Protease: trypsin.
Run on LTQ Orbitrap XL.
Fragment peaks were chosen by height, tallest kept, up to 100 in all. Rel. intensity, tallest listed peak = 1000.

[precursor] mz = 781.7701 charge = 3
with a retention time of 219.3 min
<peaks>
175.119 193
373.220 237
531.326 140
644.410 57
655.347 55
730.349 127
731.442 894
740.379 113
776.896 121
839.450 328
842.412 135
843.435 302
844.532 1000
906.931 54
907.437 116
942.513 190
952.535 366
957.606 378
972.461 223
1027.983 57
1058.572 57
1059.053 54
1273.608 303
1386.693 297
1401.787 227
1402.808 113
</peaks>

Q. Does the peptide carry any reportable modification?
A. Nope.

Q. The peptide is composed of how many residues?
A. It has 21 residues.

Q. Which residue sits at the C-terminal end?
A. R, arginine.

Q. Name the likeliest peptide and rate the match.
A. KVMDAGQLVSDELIISLVKER
Chance of being right: 99%

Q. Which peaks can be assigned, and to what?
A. y1 = 175.119 | y4 = 531.326 | y5 = 644.410 | y6 = 731.442 | y7 = 844.532 | y8 = 957.606 | y12 = 1401.787 | y19^2 = 1058.572 | b7 = 730.349 | b8 = 843.435 | b9 = 942.513 | b12 = 1273.608 | b13 = 1386.693

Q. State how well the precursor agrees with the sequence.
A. By calculation the m/z is 781.7699, which means an error of +0.2 ppm.

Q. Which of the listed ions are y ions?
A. y1, y4, y5, y6, y7, y8, y12 and y19.

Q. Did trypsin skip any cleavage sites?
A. 2: after K1 and K19.

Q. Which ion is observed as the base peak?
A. For m/z 844.532, the assignment is y7: the last 7 residues (ISLVKER), charge 1+.